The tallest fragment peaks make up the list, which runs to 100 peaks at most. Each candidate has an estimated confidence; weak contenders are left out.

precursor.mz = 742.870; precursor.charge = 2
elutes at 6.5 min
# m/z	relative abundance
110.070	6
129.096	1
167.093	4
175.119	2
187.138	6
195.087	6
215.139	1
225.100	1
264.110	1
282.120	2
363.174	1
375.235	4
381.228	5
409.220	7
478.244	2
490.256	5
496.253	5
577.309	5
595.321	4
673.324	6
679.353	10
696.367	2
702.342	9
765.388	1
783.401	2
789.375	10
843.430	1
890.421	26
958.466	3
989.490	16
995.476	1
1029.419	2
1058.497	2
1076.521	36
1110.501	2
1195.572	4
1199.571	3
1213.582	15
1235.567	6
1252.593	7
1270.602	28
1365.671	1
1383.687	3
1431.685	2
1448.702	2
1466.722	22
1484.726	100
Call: TIGHSVTSPDDTVR (99%)
Chemical formula: C61H101N19O24
Calculated mass: 1483.7267 Da
Backbone bonds with an ion: 11 of 13
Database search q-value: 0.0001
Observed mass: 1483.725 Da
Residues whose order the peaks leave open: P9-D10, T12-V13
Peak assignments: 175.119 [y1 +R], 375.235 [y3 +TV], 702.342 [y6 +PDD], 789.375 [y7 +S], 890.421 [y8 +T], 989.490 [y9 +V], 1076.521 [y10 +S], 1213.582 [y11 +H], 1270.602 [y12 +G], 1383.687 [y13 +I], 215.139 [b2 +TI], 409.220 [b4 +GH], 496.253 [b5 +S], 595.321 [b6 +V], 696.367 [b7 +T], 783.401 [b8 +S], 995.476 [b10 +PD], 1110.501 [b11 +D], 1195.572 [y11-H2O], 1252.593 [y12-H2O], 1365.671 [y13-H2O], 478.244 [b5-H2O], 577.309 [b6-H2O], 765.388 [b8-H2O], 1484.726 [precursor], 167.093 [int(GH-CO)], 195.087 [int(GH)], 225.100 [int(HS)], 264.110 [int(GHS-H2O)], 282.120 [int(GHS)], 110.070 [immonium H]

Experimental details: The digesting enzyme was trypsin.